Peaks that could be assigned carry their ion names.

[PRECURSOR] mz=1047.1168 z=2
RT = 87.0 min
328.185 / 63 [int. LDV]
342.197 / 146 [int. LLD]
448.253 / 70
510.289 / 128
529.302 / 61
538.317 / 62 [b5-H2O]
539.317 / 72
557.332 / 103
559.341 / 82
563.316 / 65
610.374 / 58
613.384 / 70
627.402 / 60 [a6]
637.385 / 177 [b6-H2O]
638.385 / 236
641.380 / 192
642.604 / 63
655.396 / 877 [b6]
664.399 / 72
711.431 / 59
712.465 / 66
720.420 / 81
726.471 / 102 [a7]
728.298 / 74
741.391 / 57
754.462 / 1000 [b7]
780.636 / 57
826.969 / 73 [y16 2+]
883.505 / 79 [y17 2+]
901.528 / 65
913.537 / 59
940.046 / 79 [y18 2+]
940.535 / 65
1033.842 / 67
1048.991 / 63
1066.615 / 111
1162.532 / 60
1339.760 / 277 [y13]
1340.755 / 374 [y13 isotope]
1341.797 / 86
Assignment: TLLLDVVPTIQQTAALALGR - 90%
Mods: none; Molecular formula: C94H165N25O28; Calculated monoisotopic mass: 2092.2256 Da; Matched intensity: 60%; Backbone bonds with an ion: 5 of 19; Observed mass: 2092.219 Da; Order not shown by the fragments: T1-L2, D5-V6, P8-R20

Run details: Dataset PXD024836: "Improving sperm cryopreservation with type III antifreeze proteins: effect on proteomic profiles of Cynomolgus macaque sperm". Sample details: organism: Macaca fascicularis; material: sperm. Proteolysis: trypsin. For these measurements the instrument was timsTOF Pro.